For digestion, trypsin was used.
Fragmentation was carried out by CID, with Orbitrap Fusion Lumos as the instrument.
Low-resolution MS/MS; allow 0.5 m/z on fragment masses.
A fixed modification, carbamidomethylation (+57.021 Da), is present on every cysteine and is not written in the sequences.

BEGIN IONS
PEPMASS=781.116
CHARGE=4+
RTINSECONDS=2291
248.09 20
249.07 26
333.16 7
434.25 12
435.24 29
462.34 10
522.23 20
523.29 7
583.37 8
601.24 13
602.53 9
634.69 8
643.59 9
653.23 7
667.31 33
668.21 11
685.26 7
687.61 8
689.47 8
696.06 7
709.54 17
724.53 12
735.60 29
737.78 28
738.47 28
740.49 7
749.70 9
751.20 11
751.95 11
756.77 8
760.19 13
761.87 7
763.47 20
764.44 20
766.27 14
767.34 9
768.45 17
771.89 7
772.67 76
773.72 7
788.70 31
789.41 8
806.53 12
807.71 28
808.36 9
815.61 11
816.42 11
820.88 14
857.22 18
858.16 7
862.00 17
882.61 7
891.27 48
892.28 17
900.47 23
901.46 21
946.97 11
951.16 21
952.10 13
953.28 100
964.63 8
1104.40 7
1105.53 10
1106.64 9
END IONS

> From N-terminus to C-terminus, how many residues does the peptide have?
29 residues.

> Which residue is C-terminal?
Arginine, i.e. R.

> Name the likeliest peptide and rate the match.
QHWSYTDGFVTSHTGPAGSTTIGRDETGR (very strong)

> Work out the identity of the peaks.
b(2)-H2O at 248.09, b(2)-NH3 at 249.07, y(3) at 333.16, b(3)-H2O at 434.25, b(3)-NH3 at 435.24, y(4) at 462.34, b(4)-NH3 at 522.23, b(4)-NH3 isotope at 523.29, y(20)^3+ or b(19)-H2O^3+ at 667.31, b(5)-NH3 at 685.26, y(14)^2+ at 709.54, y(22)^3+ at 735.60, y(15)^2+ at 737.78, b(21)^3+ at 740.49, y(16)^2+ at 788.70, y(24)^3+ at 807.71, y(17)^2+ at 857.22, y(25)^3+ at 862.00, y(18)^2+ or b(7)-H2O at 900.47, y(19)^2+ at 951.16, b(9)-H2O at 1104.40, y(10) at 1105.53

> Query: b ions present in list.
b21.